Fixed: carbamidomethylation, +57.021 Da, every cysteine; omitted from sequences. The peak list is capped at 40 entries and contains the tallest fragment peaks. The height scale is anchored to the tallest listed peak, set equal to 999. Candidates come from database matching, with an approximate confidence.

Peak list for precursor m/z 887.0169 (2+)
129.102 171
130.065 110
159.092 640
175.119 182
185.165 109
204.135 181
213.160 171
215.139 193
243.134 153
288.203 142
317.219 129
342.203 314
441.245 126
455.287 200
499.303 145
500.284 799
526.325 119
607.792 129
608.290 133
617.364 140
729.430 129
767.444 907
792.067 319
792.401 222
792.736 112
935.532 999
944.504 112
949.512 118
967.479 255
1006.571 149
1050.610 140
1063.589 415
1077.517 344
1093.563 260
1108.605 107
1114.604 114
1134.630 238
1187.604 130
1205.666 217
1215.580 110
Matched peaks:
ion	m/z
y1-H2O	129.102
a2	185.165
b2	213.160
EL-CO internal	215.139
EL internal	243.134
b3	342.203
b4	455.287
y6	500.284
y9	767.444
y11	935.532
y12	1006.571
y13	1063.589
y14	1134.630
y15	1205.666
Call: LVELLAAGAPAPGLPAGGAK
Posterior probability: 99%
Modifications: none
Share of listed intensity explained: 52%
Bonds covered: 10 of 19
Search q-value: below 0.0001
From protein: Acetylornithine aminotransferase (argD, Q0RFA9)
Position in protein: 89-108
Protein's organism: Frankia alni
Order not fixed by the main ion series: L1-V2, P10-A11, P12-L14, P15-K20

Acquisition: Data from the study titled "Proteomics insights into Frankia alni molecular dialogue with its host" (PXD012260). The origin of the sample is Frankia alni ACN14a. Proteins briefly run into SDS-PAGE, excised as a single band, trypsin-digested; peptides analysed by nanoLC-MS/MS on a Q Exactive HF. Experimental condition: strain: ACN14a. Proteins were subjected to digestion with trypsin.